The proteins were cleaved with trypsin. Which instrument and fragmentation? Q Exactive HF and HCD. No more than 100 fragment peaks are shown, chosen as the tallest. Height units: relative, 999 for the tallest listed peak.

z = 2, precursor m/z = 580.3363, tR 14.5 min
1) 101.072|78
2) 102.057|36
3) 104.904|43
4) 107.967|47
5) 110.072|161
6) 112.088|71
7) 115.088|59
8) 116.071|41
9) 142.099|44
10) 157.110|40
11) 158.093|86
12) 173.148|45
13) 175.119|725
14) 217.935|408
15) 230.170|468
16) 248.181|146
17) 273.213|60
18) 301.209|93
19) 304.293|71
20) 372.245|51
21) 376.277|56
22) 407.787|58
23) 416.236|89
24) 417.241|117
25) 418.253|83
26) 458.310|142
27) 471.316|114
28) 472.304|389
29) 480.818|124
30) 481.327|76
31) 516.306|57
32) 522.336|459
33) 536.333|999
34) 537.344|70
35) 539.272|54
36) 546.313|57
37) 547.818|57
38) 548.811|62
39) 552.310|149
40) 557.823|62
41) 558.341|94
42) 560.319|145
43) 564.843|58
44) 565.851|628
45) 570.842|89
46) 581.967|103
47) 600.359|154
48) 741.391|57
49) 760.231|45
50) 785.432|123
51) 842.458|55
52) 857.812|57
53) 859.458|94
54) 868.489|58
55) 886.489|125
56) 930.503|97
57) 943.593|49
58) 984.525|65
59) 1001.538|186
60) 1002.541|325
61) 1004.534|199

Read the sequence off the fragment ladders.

At charge 2+, a precursor m/z of 580.3363 gives a neutral mass of 1158.658 Da.

We read the y series from the C-terminus, starting from water plus a proton (19.018):
y1 175.119: +156.101 = R
y? 560.319: +385.200 = a gap that this step does not resolve
y? 859.458: +299.139 = a gap that this step does not resolve
Interval from the last y ion to the full peptide (MH+): 300.21 = A with the terminal +229.16

The b series is read from the N-terminus and starts from a proton (1.007):
b1 301.209: +300.202 = A with the terminal +229.16
b2 372.245: +71.036 = A
b3 471.316: +99.071 = V
b4 600.359: +129.043 = E
b6 785.432: +185.073 = a mass that would fit A + N, or G + Q
b7 886.489: +101.057 = T
Taking water and the last b ion from MH+ leaves 255.17 = a mass that would fit R + V

b 886.489 plus y 175.119 differs from the neutral mass plus two protons by 99.06 = V

That gives [+229.1629]-AAVE[185.073]TVR; these steps do not settle the rest.

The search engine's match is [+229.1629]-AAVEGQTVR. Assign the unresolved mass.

Gap 185.073 -> GQ (185.080)
Total: 1158.656 Da calculated, 1158.658 Da from the precursor.

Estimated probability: 0.99
Peak labels: 175.119 (y1), 560.319 (y5), 859.458 (y8), 301.209 (b1), 372.245 (b2), 471.316 (b3), 600.359 (b4), 785.432 (b6), 886.489 (b7), 157.110 (y1-H2O), 158.093 (y1-NH3), 868.489 (b7-H2O), 273.213 (a1), 101.072 (immonium Q), 102.057 (immonium E), 112.088 (immonium R-NH3), 230.170 (intact tag)